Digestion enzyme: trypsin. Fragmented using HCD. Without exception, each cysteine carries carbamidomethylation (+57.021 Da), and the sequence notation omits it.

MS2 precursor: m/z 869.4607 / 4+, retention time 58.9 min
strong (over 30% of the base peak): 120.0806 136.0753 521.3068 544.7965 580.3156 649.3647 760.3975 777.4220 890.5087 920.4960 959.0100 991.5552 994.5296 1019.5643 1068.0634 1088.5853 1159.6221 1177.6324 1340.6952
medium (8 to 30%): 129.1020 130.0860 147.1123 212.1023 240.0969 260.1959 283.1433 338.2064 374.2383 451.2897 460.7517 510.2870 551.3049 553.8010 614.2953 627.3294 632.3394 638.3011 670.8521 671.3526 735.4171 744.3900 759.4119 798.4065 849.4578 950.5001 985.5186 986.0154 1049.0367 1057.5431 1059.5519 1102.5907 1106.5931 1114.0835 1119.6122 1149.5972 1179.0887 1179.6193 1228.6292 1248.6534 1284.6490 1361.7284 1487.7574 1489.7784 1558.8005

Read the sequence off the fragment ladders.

The precursor at m/z 869.4607, charge 4+, has a neutral mass of 3473.814 Da.

From the C-terminus, the y series, with water plus one proton (19.018) as its origin:
y1 147.1123: +128.0945 = K
y2 260.1959: +113.0836 = L/I
y3 374.2383: +114.0424 = N
y4 521.3068: +147.0685 = F
y5 649.3647: +128.0579 = Q
y6 777.4220: +128.0573 = Q
y7 890.5087: +113.0867 = L/I
y8 991.5552: +101.0465 = T
y9 1119.6122: +128.0570 = Q
y10 1248.6534: +129.0412 = E
y11 1361.7284: +113.0750 = L/I
From the last y ion to the intact peptide (MH+): 2113.09 = unidentified residues

From the N-terminus, the b series, with one proton (1.007) as its origin:
b 338.2064: +337.1991 = unidentified residues
b 451.2897: +113.0833 = L/I
b 735.4171: +284.1274 = a mass that would fit F + H
b 849.4578: +114.0407 = N
b 920.4960: +71.0382 = A
b 1019.5643: +99.0683 = V
b 1106.5931: +87.0288 = S
b 1177.6324: +71.0393 = A
b 1340.6952: +163.0628 = Y
b 1487.7574: +147.0622 = F
b 1558.8005: +71.0431 = A

b 1558.8005 plus y 1361.7284 differs from the neutral mass plus two protons by 555.30 = unidentified residues

The steps fix <337.1991>L<284.1274>NAVSAYFA<555.30>LEQTLQQFNLK, where a mass stands for residues that they leave open. L is written for L/I.

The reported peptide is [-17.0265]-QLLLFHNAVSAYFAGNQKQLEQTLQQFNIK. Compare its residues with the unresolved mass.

[-17.0265]-QLL accounts for the 337.1991 gap (calc. 337.200).
FH accounts for the 284.1274 gap (calc. 284.127).
GNQKQ accounts for the 555.30 gap (calc. 555.277).
Total: 3473.810 Da calculated, 3473.814 Da from the precursor.

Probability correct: 0.99
Matched peaks: 147.1123 -> y1, 260.1959 -> y2, 374.2383 -> y3, 521.3068 -> y4, 649.3647 -> y5, 777.4220 -> y6, 890.5087 -> y7, 991.5552 -> y8, 1119.6122 -> y9, 1248.6534 -> y10, 1361.7284 -> y11, 959.0100 -> y16++, 994.5296 -> y17++, 1068.0634 -> y18++, 1149.5972 -> y19++, 1228.6292 -> y21++, 338.2064 -> b3, 451.2897 -> b4, 735.4171 -> b6, 849.4578 -> b7, 920.4960 -> b8, 460.7517 -> b8++, 1019.5643 -> b9, 510.2870 -> b9++, 1106.5931 -> b10, 553.8010 -> b10++, 1177.6324 -> b11, 1340.6952 -> b12, 670.8521 -> b12++, 1487.7574 -> b13, 744.3900 -> b13++, 1558.8005 -> b14, 1057.5431 -> b19++, 1114.0835 -> b20++, 129.1020 -> y1-H2O, 130.0860 -> y1-NH3, 632.3394 -> y5-NH3, 760.3975 -> y6-NH3, 1102.5907 -> y9-NH3, 551.3049 -> y9-H2O++, 950.5001 -> y16-NH3++, 986.0154 -> y17-NH3++, 1059.5519 -> y18-NH3++, 1088.5853 -> b10-H2O, 544.7965 -> b10-H2O++, 1159.6221 -> b11-H2O, 580.3156 -> b11-H2O++, 1049.0367 -> b19-NH3++, 1284.6490 -> b23-NH3++, 120.0806 -> imm F, 136.0753 -> imm Y, 671.3526 -> b12++ 13C